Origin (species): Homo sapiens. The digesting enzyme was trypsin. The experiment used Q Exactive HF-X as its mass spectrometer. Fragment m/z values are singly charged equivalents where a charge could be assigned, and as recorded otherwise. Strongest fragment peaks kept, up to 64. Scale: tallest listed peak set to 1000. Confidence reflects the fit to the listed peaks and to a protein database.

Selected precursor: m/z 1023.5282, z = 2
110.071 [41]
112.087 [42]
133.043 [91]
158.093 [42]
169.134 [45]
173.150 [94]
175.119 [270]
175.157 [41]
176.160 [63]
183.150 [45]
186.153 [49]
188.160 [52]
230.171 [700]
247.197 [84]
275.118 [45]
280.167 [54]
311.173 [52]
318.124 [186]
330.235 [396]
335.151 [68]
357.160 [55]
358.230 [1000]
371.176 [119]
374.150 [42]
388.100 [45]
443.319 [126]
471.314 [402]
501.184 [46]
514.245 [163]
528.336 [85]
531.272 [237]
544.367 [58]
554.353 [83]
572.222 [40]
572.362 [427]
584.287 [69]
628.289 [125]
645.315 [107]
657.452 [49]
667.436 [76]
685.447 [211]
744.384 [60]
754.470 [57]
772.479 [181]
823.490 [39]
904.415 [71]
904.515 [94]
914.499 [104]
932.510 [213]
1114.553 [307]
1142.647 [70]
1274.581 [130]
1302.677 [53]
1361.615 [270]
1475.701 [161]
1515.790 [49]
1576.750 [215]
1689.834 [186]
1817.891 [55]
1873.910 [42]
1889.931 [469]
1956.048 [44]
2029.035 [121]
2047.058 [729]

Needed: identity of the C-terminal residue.
The residue is arginine (R).

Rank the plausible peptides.
(tmt)-QLTLSC(cam)PLC(cam)VNPVC(cam)R
Reliability: confident
Lower-ranked matches: none close

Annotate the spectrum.
imm R-NH3 (112.09) | imm C(cam) (133.04) | y1-NH3 (158.09) | y1 (175.12) | cleaved tag (230.17) | int VNP (311.17) | y2-NH3 (318.12) | a1 (330.24) | y2 (335.15) | int PVC(cam) (357.16) | b1 (358.23) | int C(cam)PL (371.18) | int C(cam)VN (374.15) | a2 (443.32) | b2 (471.31) | y4-NH3 (514.25) | y4 (531.27) | a3 (544.37) | b3-H2O (554.35) | b3 (572.36) | int PLC(cam)VN (584.29) | y5-NH3 (628.29) | y5 (645.32) | a4 (657.45) | b4-H2O (667.44) | b4 (685.45) | y6 (744.38) | b5-H2O (754.47) | b5 (772.48) | y7 (904.42) | a6 (904.52) | b6-H2O (914.50) | b6 (932.51) | y9 (1114.55) | b8 (1142.65) | y10 (1274.58) | b9 (1302.68) | y11 (1361.62) | b11 (1515.79)